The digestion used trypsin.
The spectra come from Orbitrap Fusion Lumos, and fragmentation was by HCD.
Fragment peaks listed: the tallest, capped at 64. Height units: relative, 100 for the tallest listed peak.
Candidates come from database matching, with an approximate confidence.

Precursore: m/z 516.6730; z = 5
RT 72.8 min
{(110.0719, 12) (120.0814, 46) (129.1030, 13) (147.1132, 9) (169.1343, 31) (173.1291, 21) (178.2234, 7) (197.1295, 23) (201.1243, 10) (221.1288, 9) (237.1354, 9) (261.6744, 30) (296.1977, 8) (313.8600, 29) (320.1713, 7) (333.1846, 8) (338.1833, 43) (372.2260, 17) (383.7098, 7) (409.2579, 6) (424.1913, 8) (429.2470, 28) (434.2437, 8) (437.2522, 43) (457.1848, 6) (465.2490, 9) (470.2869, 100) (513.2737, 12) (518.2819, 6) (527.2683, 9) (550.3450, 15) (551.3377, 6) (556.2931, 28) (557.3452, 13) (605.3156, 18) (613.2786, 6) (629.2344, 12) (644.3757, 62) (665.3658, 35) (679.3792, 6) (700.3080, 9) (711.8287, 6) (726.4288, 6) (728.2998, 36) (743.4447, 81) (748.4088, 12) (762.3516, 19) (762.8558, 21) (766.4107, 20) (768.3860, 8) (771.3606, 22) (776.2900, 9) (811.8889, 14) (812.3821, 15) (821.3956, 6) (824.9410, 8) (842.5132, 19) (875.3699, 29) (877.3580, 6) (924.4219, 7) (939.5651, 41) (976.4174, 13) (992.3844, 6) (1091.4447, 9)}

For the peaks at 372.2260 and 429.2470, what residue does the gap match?
The distance between the peaks is 57.0210, which fits the residue mass of glycine (G), 57.0215.

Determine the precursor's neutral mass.
With 1.00728 as the proton mass, (m/z − 1.00728) × 5 = 2578.329 Da.

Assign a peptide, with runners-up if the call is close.
SLHVLDTFDGHFDGVPVVSKGPQK
Confidence in the match: high
Other possibilities: n/a

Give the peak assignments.
110.0719 -> imm H | 120.0814 -> imm F | 129.1030 -> y1-H2O | 147.1132 -> y1 | 169.1343 -> internal VP-CO | 173.1291 -> a2 | 197.1295 -> internal VP | 201.1243 -> b2 | 237.1354 -> internal HV | 296.1977 -> internal VPV | 313.8600 -> y9^3 | 320.1713 -> b3-H2O | 333.1846 -> b6^2 | 338.1833 -> b3 | 372.2260 -> y3 | 383.7098 -> b7^2 | 409.2579 -> a4 | 429.2470 -> y4 | 437.2522 -> b4 | 457.1848 -> internal FDGH | 465.2490 -> internal HVLD | 470.2869 -> y9^2 | 556.2931 -> y16^3 | 557.3452 -> y5 | 605.3156 -> y17^3 | 644.3757 -> y6 | 665.3658 -> b6 | 679.3792 -> y13^2 | 743.4447 -> y7 | 748.4088 -> b7-H2O | 762.3516 -> b14-H2O^2 | 762.8558 -> b14-H2O^2 isotope | 766.4107 -> b7 | 771.3606 -> b14^2 | 811.8889 -> b15-H2O^2 | 842.5132 -> y8 | 939.5651 -> y9

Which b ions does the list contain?
b2, b3, b4, b6, b7 and b14.

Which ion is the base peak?
The ion at m/z 470.2869 is y9^2, corresponding to the last 9 residues (PVVSKGPQK), charge 2+.

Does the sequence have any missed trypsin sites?
Yes: after K20 (1 in all).

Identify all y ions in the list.
y1, y3, y4, y5, y6, y7, y8, y9, y13, y16 and y17.